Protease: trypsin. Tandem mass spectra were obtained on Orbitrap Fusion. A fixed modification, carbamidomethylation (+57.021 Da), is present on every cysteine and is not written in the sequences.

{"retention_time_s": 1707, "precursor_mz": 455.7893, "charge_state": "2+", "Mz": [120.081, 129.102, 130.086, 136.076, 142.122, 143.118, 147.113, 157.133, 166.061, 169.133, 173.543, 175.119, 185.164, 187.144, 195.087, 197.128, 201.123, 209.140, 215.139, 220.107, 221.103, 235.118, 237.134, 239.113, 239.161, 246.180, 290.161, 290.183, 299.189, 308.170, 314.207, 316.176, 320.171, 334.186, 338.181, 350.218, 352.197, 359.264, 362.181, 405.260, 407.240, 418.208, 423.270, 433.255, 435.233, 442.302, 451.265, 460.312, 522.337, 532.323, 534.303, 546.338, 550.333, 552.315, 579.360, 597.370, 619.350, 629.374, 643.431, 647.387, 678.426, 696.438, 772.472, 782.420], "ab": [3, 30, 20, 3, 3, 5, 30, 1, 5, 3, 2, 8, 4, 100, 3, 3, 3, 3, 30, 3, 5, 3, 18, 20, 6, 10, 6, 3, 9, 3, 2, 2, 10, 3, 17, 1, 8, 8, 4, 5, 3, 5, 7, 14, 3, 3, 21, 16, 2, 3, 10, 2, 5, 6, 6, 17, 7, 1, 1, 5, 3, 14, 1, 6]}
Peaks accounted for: y1 = 147.113 | y2 = 246.180 | y3 = 359.264 | y4 = 460.312 | y5 = 597.370 | y5++ = 299.189 | y6 = 696.438 | b2 = 215.139 | b3 = 314.207 | b4 = 451.265 | b5 = 552.315 | y1-H2O = 129.102 | y1-NH3 = 130.086 | y4-H2O = 442.302 | y5-H2O = 579.360 | y5-H2O++ = 290.183 | y6-H2O = 678.426 | b2-H2O = 197.128 | b4-H2O = 433.255 | b5-H2O = 534.303 | b6-H2O = 647.387 | a2 = 187.144 | a4 = 423.270 | internal VH-CO = 209.140 | internal HT-H2O = 221.103 | internal VH = 237.134 | internal HT = 239.113 | internal VHT-H2O = 320.171 | internal HTL-H2O = 334.186 | internal VHT = 338.181 | internal LVH = 350.218 | internal HTL = 352.197
Peptide: TLVHTLVK
Assignment confidence: almost certain
Modifications: none; Monoisotopic mass: 909.5648 Da; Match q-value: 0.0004; Observed mass: 909.564 Da; Residues the ladder does not order: T1-L2